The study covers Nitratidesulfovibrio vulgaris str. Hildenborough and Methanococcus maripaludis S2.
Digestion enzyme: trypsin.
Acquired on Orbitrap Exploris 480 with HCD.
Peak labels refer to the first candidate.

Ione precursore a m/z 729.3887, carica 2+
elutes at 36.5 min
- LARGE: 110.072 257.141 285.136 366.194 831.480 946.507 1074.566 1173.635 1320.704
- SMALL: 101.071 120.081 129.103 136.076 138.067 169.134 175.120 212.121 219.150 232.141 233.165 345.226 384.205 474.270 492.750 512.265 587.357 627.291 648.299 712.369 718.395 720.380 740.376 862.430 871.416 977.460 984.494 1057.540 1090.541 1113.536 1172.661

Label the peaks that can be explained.
101.07 immonium Q
110.07 immonium H
120.08 immonium F
175.12 y1
232.14 y2
257.14 a2
285.14 b2
345.23 y3
366.19 b3-H2O
384.21 b3
474.27 y4
492.75 b8²⁺
512.27 b4
587.36 y5
627.29 b5
718.40 y6
720.38 prec-H2O²⁺
740.38 b6
831.48 y7
871.42 b7
946.51 y8
984.49 b8
1057.54 y9-NH3
1074.57 y9
1113.54 b9
1173.64 y10
1320.70 y11

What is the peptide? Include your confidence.
HFVQDLMLELGR (99%)
Probable co-eluting peptide: QSRQELQNLLDTLNEETR [z=3] - y5 648.30, y7 862.43, y8 977.46, y9 1090.54